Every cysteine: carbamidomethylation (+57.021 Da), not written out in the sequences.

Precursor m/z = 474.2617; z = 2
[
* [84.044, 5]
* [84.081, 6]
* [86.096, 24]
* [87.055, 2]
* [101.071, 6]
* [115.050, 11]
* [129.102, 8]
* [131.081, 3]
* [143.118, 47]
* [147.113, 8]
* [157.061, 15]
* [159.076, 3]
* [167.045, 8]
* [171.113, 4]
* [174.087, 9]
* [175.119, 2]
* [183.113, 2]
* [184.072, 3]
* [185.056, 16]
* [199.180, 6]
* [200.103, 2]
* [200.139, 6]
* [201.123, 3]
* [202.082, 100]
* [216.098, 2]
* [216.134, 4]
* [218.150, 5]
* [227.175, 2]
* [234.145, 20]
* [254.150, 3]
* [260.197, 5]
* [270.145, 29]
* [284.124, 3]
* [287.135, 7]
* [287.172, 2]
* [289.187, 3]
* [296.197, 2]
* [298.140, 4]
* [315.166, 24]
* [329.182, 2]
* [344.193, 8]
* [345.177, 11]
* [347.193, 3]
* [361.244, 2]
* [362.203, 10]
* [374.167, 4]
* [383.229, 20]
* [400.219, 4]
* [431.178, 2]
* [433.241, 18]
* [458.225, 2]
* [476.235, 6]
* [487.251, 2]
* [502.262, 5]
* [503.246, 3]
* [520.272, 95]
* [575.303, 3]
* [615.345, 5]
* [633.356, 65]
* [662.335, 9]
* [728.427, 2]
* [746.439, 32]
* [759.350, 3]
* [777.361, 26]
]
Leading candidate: SNLLSAQSK
Certainty: secure
Modified residues: none | Formula: C39H70N12O15 | Mass error: +0.5 ppm | Cleavages seen: 7 of 8 | Protein match: Protoporphyrinogen oxidase (KIW84_035326, A0A9D4Y5T2) | Position in protein: 121-129 | Species: Pisum sativum | Neutral mass: 946.509 Da
What each peak is: 84.044 = immonium Q-17, 84.081 = immonium K-17, 86.096 = immonium L/I, 87.055 = immonium N, 101.071 = immonium Q, 129.102 = y1-18, 131.081 = int. SA-28, 147.113 = y1, 159.076 = int. SA, 174.087 = a2, 183.113 = int. LS-18, 184.072 = b2-18, 185.056 = b2-17, 199.180 = int. LL-28, 200.103 = int. AQ, 201.123 = int. LS, 202.082 = b2, 216.098 = int. QS, 216.134 = y2-18, 227.175 = int. LL, 234.145 = y2, 287.135 = int. SAQ, 287.172 = a3, 298.140 = b3-17, 315.166 = b3, 344.193 = y3-18, 345.177 = y3-17, 362.203 = y3, 374.167 = int. SAQS, 400.219 = int. LSAQ, 433.241 = y4, 502.262 = y5-18, 503.246 = y5-17, 520.272 = y5, 615.345 = y6-18, 633.356 = y6, 728.427 = y7-18, 746.439 = y7

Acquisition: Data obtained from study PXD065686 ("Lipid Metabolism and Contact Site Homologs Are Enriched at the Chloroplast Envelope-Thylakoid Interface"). The biological material was derived from Lathyrus oleraceus. The study asks how lipids move from the chloroplast envelope to the thylakoid membrane, testing for direct membrane contacts. Pea chloroplast membranes were split into inner envelope and thylakoid fractions and then separated on continuous sucrose gradients. Serial gradient fractions were profiled by proteomics to find proteins enriched in an intermediate-density membrane population. Recorded for this sample: material: chloroplast membrane fraction; extract: sucrose gradient membrane fraction, in-gel tryptic digest. enzyme=trypsin. Source instrument: Orbitrap Eclipse.